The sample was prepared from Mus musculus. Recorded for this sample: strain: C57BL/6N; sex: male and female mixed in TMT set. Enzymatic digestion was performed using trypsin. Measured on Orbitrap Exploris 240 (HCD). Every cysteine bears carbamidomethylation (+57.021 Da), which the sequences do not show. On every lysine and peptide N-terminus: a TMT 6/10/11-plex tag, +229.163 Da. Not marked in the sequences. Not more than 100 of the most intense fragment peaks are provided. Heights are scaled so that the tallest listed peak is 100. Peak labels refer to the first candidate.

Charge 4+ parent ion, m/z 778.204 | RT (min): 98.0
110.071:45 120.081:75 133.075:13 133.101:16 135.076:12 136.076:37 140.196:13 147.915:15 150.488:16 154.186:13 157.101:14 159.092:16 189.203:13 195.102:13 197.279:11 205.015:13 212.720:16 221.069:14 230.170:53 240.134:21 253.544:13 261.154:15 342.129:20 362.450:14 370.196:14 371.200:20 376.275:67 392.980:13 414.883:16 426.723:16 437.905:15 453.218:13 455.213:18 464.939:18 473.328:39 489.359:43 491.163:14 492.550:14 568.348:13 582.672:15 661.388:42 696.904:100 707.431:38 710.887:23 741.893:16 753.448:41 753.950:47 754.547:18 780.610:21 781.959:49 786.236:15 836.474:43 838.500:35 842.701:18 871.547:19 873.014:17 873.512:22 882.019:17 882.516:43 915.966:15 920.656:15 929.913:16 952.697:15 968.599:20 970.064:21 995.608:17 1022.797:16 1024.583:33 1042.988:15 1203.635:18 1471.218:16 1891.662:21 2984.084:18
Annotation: 376.275 [y1+ +K]; 489.359 [y2+ +L]; 707.431 [y4+ +SM]; 836.474 [y5+ +E]; 568.348 [b6++]; 661.388 [b7++ +W]; 696.904 [b8++ +A]; 753.448 [b9++ +I]; 781.959 [b10++ +G]; 838.500 [b11++ +L]; 882.019 [b12++ +S]; 1024.583 [b15++ +VAD]; 873.014 [b12-H2O++]; 136.076 [Imm-Y]; 159.092 [Imm-W]; 230.170 [intact tag]; 753.950 [b9++ isotope]; 873.512 [b12-H2O++ isotope]
Plausible peptides:
* LKGYTNWAIGLSVADLIESMLK (prob. 99%)
Chemical formula: C135[13C]12H240N29[15N]3O38S
Calculated mass: 3108.7866 Da
Bonds covered: 12 of 21
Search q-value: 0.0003
From protein: L-lactate dehydrogenase B chain (Ldhb, P16125)
Protein's organism: Mus musculus
Precursor neutral mass: 3108.787 Da
Residues the ladder does not order: L1-N6, V13-D15, S19-M20